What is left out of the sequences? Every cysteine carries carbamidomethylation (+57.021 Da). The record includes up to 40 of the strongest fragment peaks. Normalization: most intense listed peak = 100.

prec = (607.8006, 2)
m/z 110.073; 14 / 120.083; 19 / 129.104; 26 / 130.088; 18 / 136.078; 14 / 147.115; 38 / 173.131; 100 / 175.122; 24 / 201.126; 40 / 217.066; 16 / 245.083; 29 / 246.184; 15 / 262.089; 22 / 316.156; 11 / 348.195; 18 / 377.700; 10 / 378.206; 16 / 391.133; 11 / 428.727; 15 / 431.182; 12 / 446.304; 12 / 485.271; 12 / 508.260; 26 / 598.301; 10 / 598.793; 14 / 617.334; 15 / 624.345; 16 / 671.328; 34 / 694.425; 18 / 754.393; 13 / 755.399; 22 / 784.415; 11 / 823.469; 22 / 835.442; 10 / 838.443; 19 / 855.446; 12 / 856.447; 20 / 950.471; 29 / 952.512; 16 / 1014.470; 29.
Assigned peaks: y_1 at 175.12, y_4 at 508.26, y_5 at 671.33, y_6 at 784.42, y_8 at 1014.47, b_2 at 201.13, b_3 at 316.16, b_4 at 431.18, y_7-CH4SO at 835.44, y_8-CH4SO at 950.47, a_2 at 173.13, parent-H2O++ at 598.79, immonium Y at 136.08
Best match: SLDDLYVM[Oxidation]SR - fairly high, 90%
PTMs: oxidation on M8
Molecular formula: C51H83N13O19S
Calculated mass: 1213.5649 Da
Share of listed intensity explained: 43%
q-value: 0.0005
From protein: Glutamyl-tRNA(Gln) amidotransferase subunit A (gatA, A0A5F0MIG2)
Protein positions: 336-345
Precursor neutral mass: 1213.587 Da

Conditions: The sample: material: bacterial cells; medium: meat simulation medium; time: exponential growth phase. Proteolytic enzyme: trypsin. Acquired on Q Exactive HF-X with HCD.